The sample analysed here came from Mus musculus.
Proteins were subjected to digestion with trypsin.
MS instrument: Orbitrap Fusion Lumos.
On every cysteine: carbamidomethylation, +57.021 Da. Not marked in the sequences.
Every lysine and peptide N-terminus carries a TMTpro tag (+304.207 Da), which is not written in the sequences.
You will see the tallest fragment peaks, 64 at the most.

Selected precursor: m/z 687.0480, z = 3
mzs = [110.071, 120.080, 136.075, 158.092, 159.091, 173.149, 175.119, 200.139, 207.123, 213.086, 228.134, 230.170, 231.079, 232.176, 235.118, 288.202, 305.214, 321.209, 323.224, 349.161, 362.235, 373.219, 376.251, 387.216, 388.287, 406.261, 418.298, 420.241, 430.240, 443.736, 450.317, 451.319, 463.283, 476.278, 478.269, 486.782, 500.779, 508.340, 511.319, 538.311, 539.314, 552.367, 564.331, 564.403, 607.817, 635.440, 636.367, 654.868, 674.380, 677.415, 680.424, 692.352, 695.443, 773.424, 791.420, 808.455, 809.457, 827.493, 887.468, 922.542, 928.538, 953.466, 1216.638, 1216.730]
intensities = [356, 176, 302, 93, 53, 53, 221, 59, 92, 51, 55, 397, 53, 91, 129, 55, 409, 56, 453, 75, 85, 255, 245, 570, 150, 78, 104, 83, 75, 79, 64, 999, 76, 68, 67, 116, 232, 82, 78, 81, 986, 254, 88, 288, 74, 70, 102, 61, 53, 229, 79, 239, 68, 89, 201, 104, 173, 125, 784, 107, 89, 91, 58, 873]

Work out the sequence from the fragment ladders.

The precursor sits at m/z 687.0480 with charge 3+, so the neutral mass is 2058.122 Da.

y-ion series, C-terminus onward, starting at 19.018 (water plus a proton):
y1 451.319: +432.301 = K(+304.21)
y2 552.367: +101.048 = T
y3 680.424: +128.057 = Q
y4 827.493: +147.069 = F
y5 928.538: +101.045 = T
MH+ - last y ion: 1130.59 = residues not identified by this step

Starting from a proton (1.007), the b series reads from the N-terminus:
b1 376.251: +375.244 = A with the terminal +304.21
b2 539.314: +163.063 = Y
b3 636.367: +97.053 = P
b4 773.424: +137.057 = H
b5 887.468: +114.044 = N

Joining the ladders at b 887.468 and y 928.538: 244.13 = maybe F + P, or L/I + M; order not shown

Reading, N- to C-terminus: AYPHN[244.13]TFQTK (unresolved stretches are given as masses).

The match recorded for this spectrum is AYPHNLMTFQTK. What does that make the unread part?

- LM: calculated 244.125, observed 244.13
Whole peptide: calculated 2058.122 Da, measured 2058.122.

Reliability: very high
Ions assigned:
- y(1), 451.319
- b(2), 539.314
- b(5), 887.468
- b(4)++, 387.216
- cleaved tag, 305.214
- Imm-H, 110.071
- Imm-Y, 136.075
- y(2), 552.367
- b(1), 376.251
- b(6)++, 500.779
- Imm-F, 120.080
- int PH, 235.118
- y(4), 827.493
- b(3), 636.367
- int PH-CO, 207.123
- y(5), 928.538
- b(4), 773.424
- y(3), 680.424
- a(2), 511.319
- int PHN, 349.161
- b(8)-H2O++, 607.817
- int NL-CO, 200.139
- int NL, 228.134
Probable second peptide in the scan: GTTLMIK (2+, m/z 686.43): b(2) 463.283, b(3) 564.331, y(2) 564.403, b(4) 677.415, y(3) 695.443, b(5) 808.455